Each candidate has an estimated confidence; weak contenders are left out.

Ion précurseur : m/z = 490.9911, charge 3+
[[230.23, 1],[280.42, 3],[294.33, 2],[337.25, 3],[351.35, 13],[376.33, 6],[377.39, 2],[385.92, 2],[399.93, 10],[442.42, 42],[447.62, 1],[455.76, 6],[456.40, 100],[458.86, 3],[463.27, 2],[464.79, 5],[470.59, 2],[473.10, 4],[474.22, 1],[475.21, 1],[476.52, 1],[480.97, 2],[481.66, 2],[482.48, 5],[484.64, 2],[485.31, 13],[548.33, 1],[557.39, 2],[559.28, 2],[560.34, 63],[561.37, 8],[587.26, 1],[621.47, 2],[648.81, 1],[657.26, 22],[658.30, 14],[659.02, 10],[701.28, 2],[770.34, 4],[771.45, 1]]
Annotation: 376.33 is y1 +K(tmt), 463.27 is y2 +S, 560.34 is y3 +P, 337.25 is y4 2+ +L, 442.42 is y6 2+ +NP, 294.33 is b1 2+ +(tmt)-K(tmt), 351.35 is b2 2+ +N, 399.93 is b3 2+ +P, 456.40 is b4 2+ +L, 559.28 is a1, 485.31 is precursor-H2O 3+, 377.39 is y1 M+1, 561.37 is y3 M+1
Sequence: (tmt)-K(tmt)NPLPSK(tmt)
Estimated confidence: high
Chemical formula: C59[13C]12H122N13[15N]3O16
Theoretical neutral mass: 1469.9538 Da
Mass error: -1.6 ppm
Backbone bonds with an ion: 6 of 6
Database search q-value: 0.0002
Measured neutral mass: 1469.951 Da

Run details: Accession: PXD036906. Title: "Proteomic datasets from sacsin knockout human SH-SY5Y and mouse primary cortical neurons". This one is from Mus musculus. Digestion enzyme: trypsin. Note that fragmentation was by CID. MS2 resolution: low (0.5 m/z tolerance).